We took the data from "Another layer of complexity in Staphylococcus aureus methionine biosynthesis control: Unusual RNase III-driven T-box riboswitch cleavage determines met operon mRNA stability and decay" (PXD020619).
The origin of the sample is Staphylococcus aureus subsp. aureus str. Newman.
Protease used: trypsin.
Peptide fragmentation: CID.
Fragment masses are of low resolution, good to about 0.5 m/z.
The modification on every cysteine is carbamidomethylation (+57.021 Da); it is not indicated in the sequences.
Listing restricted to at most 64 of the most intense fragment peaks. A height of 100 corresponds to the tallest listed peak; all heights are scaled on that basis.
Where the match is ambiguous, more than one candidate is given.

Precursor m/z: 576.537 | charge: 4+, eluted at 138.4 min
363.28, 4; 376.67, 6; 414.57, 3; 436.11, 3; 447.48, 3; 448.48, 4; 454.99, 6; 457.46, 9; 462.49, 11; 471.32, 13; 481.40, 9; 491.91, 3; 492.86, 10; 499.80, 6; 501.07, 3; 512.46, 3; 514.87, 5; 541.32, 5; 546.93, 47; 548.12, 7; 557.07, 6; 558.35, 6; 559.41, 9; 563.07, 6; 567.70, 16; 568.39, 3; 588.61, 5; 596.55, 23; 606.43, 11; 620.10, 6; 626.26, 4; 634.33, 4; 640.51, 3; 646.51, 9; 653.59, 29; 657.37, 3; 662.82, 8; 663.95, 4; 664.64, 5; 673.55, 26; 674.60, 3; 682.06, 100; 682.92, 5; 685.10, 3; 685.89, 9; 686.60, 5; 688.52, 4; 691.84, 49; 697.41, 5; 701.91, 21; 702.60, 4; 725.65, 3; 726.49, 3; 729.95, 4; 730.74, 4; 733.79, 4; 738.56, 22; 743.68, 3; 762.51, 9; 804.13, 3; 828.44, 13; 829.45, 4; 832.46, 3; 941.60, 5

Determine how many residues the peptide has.
Number of residues: 20.

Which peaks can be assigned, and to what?
541.32 = y4+, 640.51 = y5+ +V, 481.40 = y8++ +AHL, 546.93 = y9++ +M, 596.55 = y10++ +V, 653.59 = y11++ +N, 682.06 = y12++ +G, 738.56 = y13++ +L, 492.86 = y13+++, 691.84 = y18+++, 697.41 = b6+, 828.44 = b7+ +M, 471.32 = b8++ +L, 606.43 = b11++ +GNV, 829.45 = b7+ iso1

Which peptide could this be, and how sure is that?
DDSQK(+8.01)DMLGNVMAHLVENIR(+10.01)
Assignment confidence: 99%

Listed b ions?
b6, b7, b8 and b11.

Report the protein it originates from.
Methionine--tRNA ligase (metG, P67578), residues 446 to 465.